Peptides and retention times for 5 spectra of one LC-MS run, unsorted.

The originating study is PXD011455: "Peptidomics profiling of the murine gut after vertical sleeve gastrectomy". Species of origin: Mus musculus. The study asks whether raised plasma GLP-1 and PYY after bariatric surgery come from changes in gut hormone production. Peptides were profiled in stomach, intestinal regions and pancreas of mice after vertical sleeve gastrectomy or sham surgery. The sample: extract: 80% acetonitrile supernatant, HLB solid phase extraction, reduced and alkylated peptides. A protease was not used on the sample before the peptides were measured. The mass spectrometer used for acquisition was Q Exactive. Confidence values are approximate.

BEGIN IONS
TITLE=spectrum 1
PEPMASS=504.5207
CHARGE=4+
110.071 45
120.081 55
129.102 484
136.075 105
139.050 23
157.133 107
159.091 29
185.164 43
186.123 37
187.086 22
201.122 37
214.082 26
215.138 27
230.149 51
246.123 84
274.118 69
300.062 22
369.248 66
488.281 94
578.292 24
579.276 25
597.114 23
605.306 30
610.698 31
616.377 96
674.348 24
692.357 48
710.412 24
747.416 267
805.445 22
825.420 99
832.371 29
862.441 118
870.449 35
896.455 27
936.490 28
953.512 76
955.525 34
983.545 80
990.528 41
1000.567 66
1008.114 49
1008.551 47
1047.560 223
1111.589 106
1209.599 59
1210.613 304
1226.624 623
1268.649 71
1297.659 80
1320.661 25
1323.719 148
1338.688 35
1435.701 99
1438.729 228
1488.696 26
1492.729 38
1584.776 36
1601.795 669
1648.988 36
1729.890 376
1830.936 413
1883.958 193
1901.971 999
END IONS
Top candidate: IATKYDLYGKDMKERAL (confidence 99%)
Fragment matches: y4 = 488.281, y5 = 616.377, y6 = 747.416, y7 = 862.441, y8 = 990.528, y9 = 1047.560, y10 = 1210.613, y12 = 1438.729, y13 = 1601.795, y14 = 1729.890, y15 = 1830.936, y16 = 1901.971, b6 = 692.357, b7 = 805.445, b11 = 1268.649, b16 = 1883.958, y13-NH3 = 1584.776, b6-H2O = 674.348, a2 = 157.133, int GK = 186.123, int TK = 230.149, Y immonium = 136.075
Elution time: 37.0 minutes

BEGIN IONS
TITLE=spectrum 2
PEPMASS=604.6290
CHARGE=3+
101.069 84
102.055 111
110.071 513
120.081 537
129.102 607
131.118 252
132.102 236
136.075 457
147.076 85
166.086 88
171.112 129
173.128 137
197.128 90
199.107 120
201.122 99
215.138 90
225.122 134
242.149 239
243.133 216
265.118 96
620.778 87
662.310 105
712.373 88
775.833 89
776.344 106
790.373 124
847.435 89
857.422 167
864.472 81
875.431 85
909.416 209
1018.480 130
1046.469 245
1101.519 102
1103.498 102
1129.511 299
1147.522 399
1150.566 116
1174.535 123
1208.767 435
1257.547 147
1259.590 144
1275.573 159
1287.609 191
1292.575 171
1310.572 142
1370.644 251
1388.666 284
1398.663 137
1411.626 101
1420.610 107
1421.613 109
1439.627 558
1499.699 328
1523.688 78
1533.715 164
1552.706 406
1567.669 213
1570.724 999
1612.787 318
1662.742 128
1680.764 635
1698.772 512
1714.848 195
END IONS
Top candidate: IQAQRDYFGAHTYEL (confidence 99%)
Fragment matches: y1 = 132.102, y5 = 662.310, y7 = 790.373, y12 = 1499.699, y13 = 1570.724, y14 = 1698.772, b2 = 242.149, b6 = 712.373, b7 = 875.431, b10 = 1150.566, b11 = 1287.609, b12 = 1388.666, b14 = 1680.764, y2-H2O = 243.133, y13-H2O = 1552.706, b2-NH3 = 225.122, b7-H2O = 857.422, b12-H2O = 1370.644, b13-H2O = 1533.715, b14-H2O = 1662.742, a7 = 847.435, int TY = 265.118, Q immonium = 101.069, E immonium = 102.055, H immonium = 110.071, F immonium = 120.081, Y immonium = 136.075
Elution time: 46.2 minutes

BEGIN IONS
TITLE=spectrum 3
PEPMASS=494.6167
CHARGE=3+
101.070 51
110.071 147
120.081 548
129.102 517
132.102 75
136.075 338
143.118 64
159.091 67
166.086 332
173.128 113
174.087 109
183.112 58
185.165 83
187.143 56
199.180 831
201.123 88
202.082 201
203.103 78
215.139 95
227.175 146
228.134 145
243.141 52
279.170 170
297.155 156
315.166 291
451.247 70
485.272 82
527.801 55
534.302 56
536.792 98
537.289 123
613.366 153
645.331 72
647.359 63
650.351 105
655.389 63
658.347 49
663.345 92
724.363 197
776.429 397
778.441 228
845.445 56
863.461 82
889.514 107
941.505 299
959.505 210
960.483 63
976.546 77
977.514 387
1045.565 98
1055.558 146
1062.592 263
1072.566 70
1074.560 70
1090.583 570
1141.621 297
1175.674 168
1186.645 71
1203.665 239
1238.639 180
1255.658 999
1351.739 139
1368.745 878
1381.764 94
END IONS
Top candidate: IINSLYKNKEIF (confidence 99%)
Fragment matches: y1 = 166.086, y2 = 279.170, y5 = 650.351, y6 = 778.441, y7 = 941.505, y8 2+ = 527.801, y9 = 1141.621, y10 = 1255.658, y11 = 1368.745, b2 = 227.175, b10 = 1203.665, y10-NH3 = 1238.639, b10-NH3 = 1186.645, a2 = 199.180, a10 = 1175.674, int SL-CO = 173.128, int NS-CO = 174.087, int SL-H2O = 183.112, int SL = 201.123, int NS = 202.082, int IN = 228.134, int INS-H2O = 297.155, int INS = 315.166, int NKEI = 485.272, int YKNK = 534.302, F immonium = 120.081, Y immonium = 136.075
Elution time: 44.8 minutes

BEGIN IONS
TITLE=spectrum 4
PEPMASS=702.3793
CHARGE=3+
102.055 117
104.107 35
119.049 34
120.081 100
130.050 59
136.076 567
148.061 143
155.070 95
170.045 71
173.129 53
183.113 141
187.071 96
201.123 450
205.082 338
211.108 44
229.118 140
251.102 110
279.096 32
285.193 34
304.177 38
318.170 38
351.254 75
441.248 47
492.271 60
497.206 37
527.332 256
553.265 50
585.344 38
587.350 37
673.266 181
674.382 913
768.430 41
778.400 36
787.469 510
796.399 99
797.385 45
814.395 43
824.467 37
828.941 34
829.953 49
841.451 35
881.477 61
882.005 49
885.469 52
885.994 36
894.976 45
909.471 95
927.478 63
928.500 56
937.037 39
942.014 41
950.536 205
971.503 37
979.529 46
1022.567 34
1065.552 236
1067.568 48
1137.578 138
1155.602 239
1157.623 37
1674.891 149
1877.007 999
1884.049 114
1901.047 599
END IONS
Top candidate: EVDNIRSILDYISRLLGE (confidence 99%)
Fragment matches: y1 = 148.061, y2 = 205.082, y3 = 318.170, y5 = 587.350, y6 = 674.382, y7 = 787.469, y8 = 950.536, y9 = 1065.552, y14 2+ = 824.467, y16 = 1877.007, b2 = 229.118, b7 = 814.395, b8 = 927.478, b10 = 1155.602, b14 = 1674.891, b16 = 1901.047, b17 2+ = 979.529, y1-H2O = 130.050, y2-H2O = 187.071, b2-H2O = 211.108, b5-H2O = 553.265, b7-H2O = 796.399, b7-NH3 = 797.385, b8-H2O = 909.471, b9-H2O = 1022.567, b10-H2O = 1137.578, b14-H2O 2+ = 828.941, b15-H2O 2+ = 885.469, b16-NH3 = 1884.049, b16-H2O 2+ = 942.014, a1 = 102.055, a2 = 201.123, int DY-CO = 251.102, int DY = 279.096, Y immonium = 136.076
Elution time: 93.9 minutes

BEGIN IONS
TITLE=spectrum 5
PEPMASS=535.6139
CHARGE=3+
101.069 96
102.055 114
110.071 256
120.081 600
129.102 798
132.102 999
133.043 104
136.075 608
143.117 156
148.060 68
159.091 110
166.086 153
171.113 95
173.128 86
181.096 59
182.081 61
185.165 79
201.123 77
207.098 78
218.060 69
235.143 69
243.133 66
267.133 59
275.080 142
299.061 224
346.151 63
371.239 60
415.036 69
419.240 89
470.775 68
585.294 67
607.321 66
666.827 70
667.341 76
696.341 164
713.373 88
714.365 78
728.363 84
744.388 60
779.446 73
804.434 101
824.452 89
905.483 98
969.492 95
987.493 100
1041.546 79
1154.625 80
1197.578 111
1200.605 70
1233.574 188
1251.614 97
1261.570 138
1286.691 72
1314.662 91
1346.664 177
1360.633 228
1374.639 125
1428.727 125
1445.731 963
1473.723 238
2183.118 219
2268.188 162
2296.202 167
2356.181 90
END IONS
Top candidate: VYRYNKYIC(+57.02)GGVL (confidence 99%)
Fragment matches: y1 = 132.102, b3 = 419.240, b5 = 696.341, b6 = 824.452, b7 = 987.493, b11 = 1374.639, b12 = 1473.723, y10-NH3 2+ = 585.294, b7-H2O = 969.492, b12-H2O 2+ = 728.363, a2 = 235.143, a11 = 1346.664, a12 = 1445.731, int C(+57.02)GG = 275.080, C(cam) immonium = 133.043, Y immonium = 136.075
Elution time: 44.3 minutes